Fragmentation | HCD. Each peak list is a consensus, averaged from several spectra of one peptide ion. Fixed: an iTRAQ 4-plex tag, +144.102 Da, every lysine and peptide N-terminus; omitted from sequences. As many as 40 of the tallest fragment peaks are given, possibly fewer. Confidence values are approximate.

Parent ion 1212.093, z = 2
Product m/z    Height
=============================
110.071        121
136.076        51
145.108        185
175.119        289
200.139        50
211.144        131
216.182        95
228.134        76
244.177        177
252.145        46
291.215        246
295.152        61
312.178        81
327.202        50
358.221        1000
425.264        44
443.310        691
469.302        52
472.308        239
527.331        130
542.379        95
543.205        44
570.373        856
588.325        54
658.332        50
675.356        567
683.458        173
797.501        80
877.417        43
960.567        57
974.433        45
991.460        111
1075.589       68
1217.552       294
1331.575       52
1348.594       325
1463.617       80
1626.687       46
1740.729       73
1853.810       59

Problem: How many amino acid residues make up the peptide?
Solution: Length: 19 residues.

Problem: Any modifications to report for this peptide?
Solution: No.

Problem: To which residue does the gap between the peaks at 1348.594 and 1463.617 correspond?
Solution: Spacing 115.023 -> aspartate (D), residue mass 115.027.

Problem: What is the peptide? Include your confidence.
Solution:
* VNIVINYDMPENSDSYLHR (0.99)

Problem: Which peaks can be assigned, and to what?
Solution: 358.221 = b(2), 570.373 = b(4), 443.310 = a(3), 675.356 = y(5), 1348.594 = y(11), 1217.552 = y(10), 175.119 = y(1), 145.108 = whole tag, 244.177 = b(1), 683.458 = b(5), 110.071 = Imm-H, 991.460 = y(8), 542.379 = a(4), 216.182 = a(1), 312.178 = y(2), 1463.617 = y(12), 797.501 = b(6), 228.134 = int NI, 1740.729 = y(14), 1075.589 = b(8), 295.152 = y(2)-NH3, 1853.810 = y(15), 960.567 = b(7), 588.325 = y(4), 1331.575 = y(11)-NH3, 136.076 = Imm-Y, 658.332 = y(5)-NH3, 200.139 = int NI-CO, 327.202 = int NIV, 1626.687 = y(13), 974.433 = y(8)-NH3, 425.264 = y(3), 543.205 = int PENSD, 877.417 = y(7)

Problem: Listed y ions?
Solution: y1, y2, y3, y4, y5, y7, y8, y10, y11, y12, y13, y14 and y15.

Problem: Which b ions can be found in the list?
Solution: b1, b2, b4, b5, b6, b7 and b8.

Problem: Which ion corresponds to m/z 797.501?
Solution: Ion: b(6). m/z: 797.501. Corresponds to the first 6 residues (VNIVIN), charge 1+.